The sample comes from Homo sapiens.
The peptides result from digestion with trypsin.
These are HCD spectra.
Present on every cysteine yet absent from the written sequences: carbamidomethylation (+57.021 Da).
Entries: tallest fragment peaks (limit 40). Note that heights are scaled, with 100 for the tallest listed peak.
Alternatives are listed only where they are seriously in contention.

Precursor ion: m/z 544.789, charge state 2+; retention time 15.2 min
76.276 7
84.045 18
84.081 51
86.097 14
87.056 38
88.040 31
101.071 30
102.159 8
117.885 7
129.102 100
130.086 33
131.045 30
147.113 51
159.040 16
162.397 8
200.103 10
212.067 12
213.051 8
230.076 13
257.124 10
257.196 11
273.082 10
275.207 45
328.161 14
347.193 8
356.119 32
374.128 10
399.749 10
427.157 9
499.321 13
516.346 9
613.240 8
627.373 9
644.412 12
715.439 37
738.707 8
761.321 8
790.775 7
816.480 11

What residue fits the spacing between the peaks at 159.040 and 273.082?
A difference of 114.042 is observed; it matches asparagine (N), residue mass 114.043.

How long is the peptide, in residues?
A total of 9 residues.

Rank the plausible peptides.
1. [+43.0058]-DNTAQQIKK, 99%

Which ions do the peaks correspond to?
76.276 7 ?
84.045 18 Q-NH3 immonium
84.081 51 K-NH3 immonium
86.097 14 L/I immonium
87.056 38 N immonium
88.040 31 D immonium
101.071 30 Q immonium
102.159 8 ?
117.885 7 ?
129.102 100 y1-H2O
130.086 33 y1-NH3
131.045 30 a1
147.113 51 y1
159.040 16 b1
162.397 8 ?
200.103 10 int. AQ
212.067 12 ?
213.051 8 ?
230.076 13 ?
257.124 10 int. QQ
257.196 11 y2-H2O
273.082 10 b2
275.207 45 y2
328.161 14 int. AQQ
347.193 8 ?
356.119 32 b3-H2O
374.128 10 b3
399.749 10 y7-H2O(2+)
427.157 9 b4-H2O
499.321 13 y4-NH3
516.346 9 y4
613.240 8 ?
627.373 9 y5-NH3
644.412 12 y5
715.439 37 y6
738.707 8 ?
761.321 8 ?
790.775 7 ?
816.480 11 y7

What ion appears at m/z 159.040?
That's b1 at m/z 159.040, in other words the first residue (D), charge 1+.

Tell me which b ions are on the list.
b1, b2 and b3.